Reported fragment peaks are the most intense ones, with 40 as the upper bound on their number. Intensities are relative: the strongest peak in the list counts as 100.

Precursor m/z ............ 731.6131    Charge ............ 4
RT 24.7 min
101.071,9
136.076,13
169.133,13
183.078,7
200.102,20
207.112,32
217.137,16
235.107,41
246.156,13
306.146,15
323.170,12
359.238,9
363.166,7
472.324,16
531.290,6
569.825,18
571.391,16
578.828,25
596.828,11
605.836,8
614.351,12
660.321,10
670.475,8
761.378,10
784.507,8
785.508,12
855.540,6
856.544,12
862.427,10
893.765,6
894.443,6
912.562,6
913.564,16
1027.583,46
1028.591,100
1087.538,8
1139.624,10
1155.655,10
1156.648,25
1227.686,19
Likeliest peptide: IMAETLEKNAIDKSEYPQTTELENR
Assignment confidence: 90%
Theoretical neutral mass: 2922.4281 Da
Matched intensity: 14%
Cleavages seen: 6 of 24
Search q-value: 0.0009
Source protein: Glutamate decarboxylase (CPZ25_017700, A0A4P9CDW7)
Location: 77-101
Order not fixed by the main ion series: I1-M2, A3-Y16, P17-Q18, L22-R25
Peak annotations: 217.137 (a2), 136.076 (imm Y), 862.427 (y7), 761.378 (y6), 660.321 (y5), 101.071 (imm Q), 1087.538 (y9), 893.765 (y23³⁺), 531.290 (y4)

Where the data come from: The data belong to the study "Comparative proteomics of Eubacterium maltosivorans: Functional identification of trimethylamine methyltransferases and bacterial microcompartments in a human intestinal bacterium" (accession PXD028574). The sample derives from Eubacterium maltosivorans. Sample conditions: material: cells; medium: basal medium with 2.5 g/L peptone and 2.5 g/L yeast extract; treatment: carnitine; dose: 20 mM; time: late exponential phase. Proteins were cut into peptides with trypsin. Instrument: Orbitrap Exploris 480 (fragmentation by HCD).